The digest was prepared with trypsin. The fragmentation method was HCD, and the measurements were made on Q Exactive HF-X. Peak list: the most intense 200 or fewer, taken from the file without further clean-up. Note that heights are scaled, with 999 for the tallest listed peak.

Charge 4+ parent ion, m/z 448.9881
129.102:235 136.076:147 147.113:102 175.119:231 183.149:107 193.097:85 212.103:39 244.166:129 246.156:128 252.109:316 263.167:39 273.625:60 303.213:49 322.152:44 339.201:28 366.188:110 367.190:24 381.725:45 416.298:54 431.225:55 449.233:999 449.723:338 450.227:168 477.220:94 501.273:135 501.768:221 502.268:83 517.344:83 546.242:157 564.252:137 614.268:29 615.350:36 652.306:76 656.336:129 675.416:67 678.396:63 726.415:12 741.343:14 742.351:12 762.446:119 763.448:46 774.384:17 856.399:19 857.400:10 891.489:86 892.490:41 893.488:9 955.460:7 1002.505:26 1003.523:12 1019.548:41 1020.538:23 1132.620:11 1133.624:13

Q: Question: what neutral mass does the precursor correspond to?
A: From (m/z − 1.00728) × 4 we get 1791.923 Da.

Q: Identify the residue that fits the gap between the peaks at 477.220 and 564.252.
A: Subtraction gives 87.032, which matches the residue mass of serine (S) (87.032).

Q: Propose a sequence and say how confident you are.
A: HNPQSPLQESSATLKR
Confidence: confident, 99%

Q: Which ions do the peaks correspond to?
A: 252.109 [b2] | 175.119 [y1] | 501.768 [y9-NH3++] | 546.242 [b5-H2O] | 564.252 [b5] | 501.273 [y9-H2O++] | 762.446 [y7] | 477.220 [b4] | 891.489 [y8] | 517.344 [y4] | 502.268 [y9-NH3++ M+1] | 675.416 [y6] | 273.625 [b5-H2O++] | 416.298 [y3] | 303.213 [y2] | 763.448 [y7 M+1] | 381.725 [y7++] | 322.152 [b6-H2O++] | 892.490 [y8 M+1] | 1019.548 [y9] | 212.103 [NP internal] | 615.350 [y11++] | 339.201 [PLQ internal] | 774.384 [b7] | 1133.624 [y10 M+1] | 1132.620 [y10] | 893.488 [y8 M+2]